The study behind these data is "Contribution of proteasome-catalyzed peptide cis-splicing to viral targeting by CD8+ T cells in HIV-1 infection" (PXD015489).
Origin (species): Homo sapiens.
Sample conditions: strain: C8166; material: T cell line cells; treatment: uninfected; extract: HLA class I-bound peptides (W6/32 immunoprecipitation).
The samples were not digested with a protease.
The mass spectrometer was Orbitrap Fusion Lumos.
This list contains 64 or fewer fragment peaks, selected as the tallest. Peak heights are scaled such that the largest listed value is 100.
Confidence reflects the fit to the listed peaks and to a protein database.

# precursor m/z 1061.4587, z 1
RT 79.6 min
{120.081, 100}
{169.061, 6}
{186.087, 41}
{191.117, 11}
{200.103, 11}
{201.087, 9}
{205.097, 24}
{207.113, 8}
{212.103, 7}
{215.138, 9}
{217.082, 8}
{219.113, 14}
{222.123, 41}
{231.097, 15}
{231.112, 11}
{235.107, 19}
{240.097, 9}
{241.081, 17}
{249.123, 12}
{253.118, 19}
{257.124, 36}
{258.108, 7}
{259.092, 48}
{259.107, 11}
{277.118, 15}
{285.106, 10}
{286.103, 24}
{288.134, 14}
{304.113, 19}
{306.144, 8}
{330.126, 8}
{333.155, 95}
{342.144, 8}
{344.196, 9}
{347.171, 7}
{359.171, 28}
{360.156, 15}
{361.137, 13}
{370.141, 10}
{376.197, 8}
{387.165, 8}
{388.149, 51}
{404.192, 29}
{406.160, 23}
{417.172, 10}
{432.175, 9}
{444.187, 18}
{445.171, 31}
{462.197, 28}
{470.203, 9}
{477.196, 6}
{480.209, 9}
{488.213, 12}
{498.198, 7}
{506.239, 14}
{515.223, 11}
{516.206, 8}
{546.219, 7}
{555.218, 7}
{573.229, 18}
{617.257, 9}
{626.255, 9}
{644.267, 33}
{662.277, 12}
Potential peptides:
#1 EEFGQAFSF - 99%
PTMs: none
Monoisotopic mass: 1060.4502 Da
Error: +1.2 ppm
Bonds covered: 4 of 8
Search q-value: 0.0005
Source protein: HLA class II histocompatibility antigen, DP alpha 1 chain (HLA-DPA1, P20036)
Precursor neutral mass: 1060.451 Da
Residues whose order the peaks leave open: G4-A6, S8-F9
Assignments:
{120.081, 100} <F immonium>
{169.061, 6} <unknown>
{186.087, 41} <unknown>
{191.117, 11} <unknown>
{200.103, 11} <unknown>
{201.087, 9} <unknown>
{205.097, 24} <unknown>
{207.113, 8} <unknown>
{212.103, 7} <unknown>
{215.138, 9} <unknown>
{217.082, 8} <unknown>
{219.113, 14} <unknown>
{222.123, 41} <unknown>
{231.097, 15} <a(2)>
{231.112, 11} <unknown>
{235.107, 19} <y(2)-H2O>
{240.097, 9} <unknown>
{241.081, 17} <unknown>
{249.123, 12} <unknown>
{253.118, 19} <y(2)>
{257.124, 36} <int GQA>
{258.108, 7} <unknown>
{259.092, 48} <b(2)>
{259.107, 11} <unknown>
{277.118, 15} <unknown>
{285.106, 10} <unknown>
{286.103, 24} <unknown>
{288.134, 14} <int AFS-H2O>
{304.113, 19} <unknown>
{306.144, 8} <int AFS>
{330.126, 8} <unknown>
{333.155, 95} <int FGQ>
{342.144, 8} <unknown>
{344.196, 9} <unknown>
{347.171, 7} <int QAF>
{359.171, 28} <unknown>
{360.156, 15} <unknown>
{361.137, 13} <unknown>
{370.141, 10} <unknown>
{376.197, 8} <unknown>
{387.165, 8} <unknown>
{388.149, 51} <unknown>
{404.192, 29} <int FGQA>
{406.160, 23} <b(3)>
{417.172, 10} <unknown>
{432.175, 9} <unknown>
{444.187, 18} <unknown>
{445.171, 31} <b(4)-H2O>
{462.197, 28} <int EFGQ>
{470.203, 9} <unknown>
{477.196, 6} <unknown>
{480.209, 9} <unknown>
{488.213, 12} <unknown>
{498.198, 7} <unknown>
{506.239, 14} <unknown>
{515.223, 11} <unknown>
{516.206, 8} <unknown>
{546.219, 7} <unknown>
{555.218, 7} <unknown>
{573.229, 18} <b(5)-H2O>
{617.257, 9} <unknown>
{626.255, 9} <unknown>
{644.267, 33} <b(6)-H2O>
{662.277, 12} <b(6)>